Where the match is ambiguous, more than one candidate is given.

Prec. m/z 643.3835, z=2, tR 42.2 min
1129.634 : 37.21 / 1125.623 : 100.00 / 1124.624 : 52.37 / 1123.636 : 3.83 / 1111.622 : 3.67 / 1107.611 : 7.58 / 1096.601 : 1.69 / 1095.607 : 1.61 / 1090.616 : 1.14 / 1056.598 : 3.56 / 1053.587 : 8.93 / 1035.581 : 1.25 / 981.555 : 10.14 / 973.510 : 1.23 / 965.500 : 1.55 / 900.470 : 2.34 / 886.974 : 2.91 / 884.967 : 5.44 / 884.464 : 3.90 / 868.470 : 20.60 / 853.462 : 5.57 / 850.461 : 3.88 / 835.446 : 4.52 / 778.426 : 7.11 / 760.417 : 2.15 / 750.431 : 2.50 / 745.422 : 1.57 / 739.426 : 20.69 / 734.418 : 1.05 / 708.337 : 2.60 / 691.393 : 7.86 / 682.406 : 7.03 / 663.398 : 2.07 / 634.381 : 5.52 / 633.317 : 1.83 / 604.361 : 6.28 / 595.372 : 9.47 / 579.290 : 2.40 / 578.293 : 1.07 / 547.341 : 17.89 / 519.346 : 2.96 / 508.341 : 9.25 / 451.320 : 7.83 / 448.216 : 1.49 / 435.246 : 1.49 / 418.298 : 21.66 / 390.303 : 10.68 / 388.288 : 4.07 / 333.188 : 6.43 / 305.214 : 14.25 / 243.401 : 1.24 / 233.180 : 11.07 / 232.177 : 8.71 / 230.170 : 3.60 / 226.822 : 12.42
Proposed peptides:
#1 (tmtpro)-LEGSSGK(tmtpro), firm
Mods: a TMTpro tag on the N-terminus and a TMTpro tag on K7
Formula: C43[13C]14H98N10[15N]4O18
Theoretical neutral mass: 1284.7535 Da
Error: -0.8 ppm
Share of listed intensity explained: 37%
Bonds covered: 6 of 6
Stretches of unproven order: none
Explained peaks: tag ion 305.21; a1 390.30; b1 418.30; y1 451.32; y2 508.34; a2 519.35; b2 547.34; y3 595.37; b3 604.36; prec-H2O 2+ 634.38; a4 663.40; y4 682.41; b4 691.39; y5 739.43; a5 750.43; b5-H2O 760.42; b5 778.43; b6 835.45; y6-H2O 850.46; y6 868.47

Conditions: Digestion was done with trypsin. Data acquired on Orbitrap Fusion Lumos.